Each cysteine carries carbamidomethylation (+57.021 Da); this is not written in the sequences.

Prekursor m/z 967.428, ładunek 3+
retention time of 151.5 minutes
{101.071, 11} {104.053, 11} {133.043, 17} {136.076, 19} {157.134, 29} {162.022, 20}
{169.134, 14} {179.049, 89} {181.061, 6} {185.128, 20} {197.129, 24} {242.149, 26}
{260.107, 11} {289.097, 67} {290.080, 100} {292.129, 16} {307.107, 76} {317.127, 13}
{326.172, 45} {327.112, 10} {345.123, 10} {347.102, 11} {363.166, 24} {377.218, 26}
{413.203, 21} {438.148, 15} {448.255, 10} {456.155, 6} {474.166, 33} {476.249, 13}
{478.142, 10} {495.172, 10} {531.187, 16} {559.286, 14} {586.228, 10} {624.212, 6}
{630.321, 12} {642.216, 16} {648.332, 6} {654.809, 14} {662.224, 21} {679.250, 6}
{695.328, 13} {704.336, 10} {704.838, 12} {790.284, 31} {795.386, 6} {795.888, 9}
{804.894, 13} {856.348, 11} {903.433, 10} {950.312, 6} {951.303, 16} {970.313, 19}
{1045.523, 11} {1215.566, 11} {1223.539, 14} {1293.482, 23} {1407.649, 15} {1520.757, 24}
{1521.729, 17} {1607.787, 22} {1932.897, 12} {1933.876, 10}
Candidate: AIGYATAADCGRTVLSPVEPSCEGMQC (firm)
Formula: C118H190N34O43S4
Theoretical neutral mass: 2899.2609 Da
Matched intensity: 79%
Neutral mass: 2899.262 Da
Order not shown by the fragments: A1-I2, Y4-A5, T6-A7, A8-T13, P17-C22
Assigned peaks: 101.071 is Q immonium; 104.053 is M immonium; 133.043 is C(cam) immonium; 136.076 is Y immonium; 157.134 is a2; 169.134 is int PV-CO; 179.049 is y1; 185.128 is b2; 197.129 is int PV; 242.149 is b3; 260.107 is int MQ; 289.097 is y2-H2O; 290.080 is y2-NH3; 292.129 is int GYA; 307.107 is y2; 317.127 is int GMQ; 326.172 is int PVE; 327.112 is int PSC-H2O; 345.123 is int PSC; 347.102 is int ADC; 413.203 is int SPVE; 438.148 is y3; 448.255 is a5; 474.166 is int EPSC; 476.249 is b5; 478.142 is y4-NH3; 495.172 is y4; 531.187 is int PSCEG; 559.286 is b6-H2O; 624.212 is y5; 630.321 is b7-H2O; 648.332 is b7; 654.809 is b13^2; 662.224 is int PSCEGM; 695.328 is b14-H2O^2; 704.336 is b14^2; 704.838 is b14^2 13C; 795.386 is b16-H2O^2; 795.888 is b16-NH3^2; 950.312 is y8-H2O; 951.303 is y8-NH3; 1223.539 is b24-NH3^2; 1293.482 is y11; 1407.649 is b14; 1520.757 is b15; 1607.787 is b16

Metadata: Organism: Homo sapiens. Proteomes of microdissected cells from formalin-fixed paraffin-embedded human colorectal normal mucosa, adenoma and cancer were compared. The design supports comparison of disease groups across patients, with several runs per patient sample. Conditions of this sample: material: colorectal tissue, microdissected cells (FFPE); clinical group: normal mucosa. Frag. method: HCD.